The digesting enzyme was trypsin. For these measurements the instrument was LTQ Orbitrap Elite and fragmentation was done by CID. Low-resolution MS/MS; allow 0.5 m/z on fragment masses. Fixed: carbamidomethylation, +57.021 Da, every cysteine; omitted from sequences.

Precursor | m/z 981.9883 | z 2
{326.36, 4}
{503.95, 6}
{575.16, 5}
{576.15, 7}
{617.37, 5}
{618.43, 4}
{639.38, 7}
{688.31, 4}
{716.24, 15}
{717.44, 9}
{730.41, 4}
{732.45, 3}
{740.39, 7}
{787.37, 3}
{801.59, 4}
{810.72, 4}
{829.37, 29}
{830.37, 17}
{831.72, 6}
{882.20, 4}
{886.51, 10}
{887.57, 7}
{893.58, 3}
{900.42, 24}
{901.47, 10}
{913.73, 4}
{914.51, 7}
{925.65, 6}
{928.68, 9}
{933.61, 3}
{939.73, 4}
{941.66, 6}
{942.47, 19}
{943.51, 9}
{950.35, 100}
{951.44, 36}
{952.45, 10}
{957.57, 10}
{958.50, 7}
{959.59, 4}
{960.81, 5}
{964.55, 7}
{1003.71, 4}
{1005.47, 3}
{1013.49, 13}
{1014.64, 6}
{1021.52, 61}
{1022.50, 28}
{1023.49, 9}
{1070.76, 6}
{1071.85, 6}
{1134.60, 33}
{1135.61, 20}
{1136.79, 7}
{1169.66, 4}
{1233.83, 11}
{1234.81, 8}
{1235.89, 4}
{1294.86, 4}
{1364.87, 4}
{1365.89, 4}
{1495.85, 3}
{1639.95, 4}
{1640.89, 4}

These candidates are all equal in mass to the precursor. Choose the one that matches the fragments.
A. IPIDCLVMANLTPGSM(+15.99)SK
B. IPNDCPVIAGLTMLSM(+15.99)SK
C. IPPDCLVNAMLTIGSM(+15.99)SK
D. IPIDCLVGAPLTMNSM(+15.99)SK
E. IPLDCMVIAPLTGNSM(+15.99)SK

Candidate E, IPLDCMVIAPLTGNSM(+15.99)SK. Matches (b and y ions) = 8 for A, 2 for B, 2 for C, 5 for D and 15 for E.

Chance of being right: 99%
Assignments:
  950.35 y9+
  1021.52 y10+
  951.44 y9+ M+1
  1134.60 y11+
  829.37 b7+
  1022.50 y10+ M+1
  1135.61 y11+ M+1
  942.47 b8+
  830.37 b7+ M+1
  1013.49 b9+
  1233.83 y12+
  943.51 b8+ M+1
  1234.81 y12+ M+1
  914.51 a8+
  740.39 y7+
  639.38 y6+
  925.65 y17++
  1014.64 b9+ M+1
  617.37 y12++
  730.41 b6+
  1495.85 b14+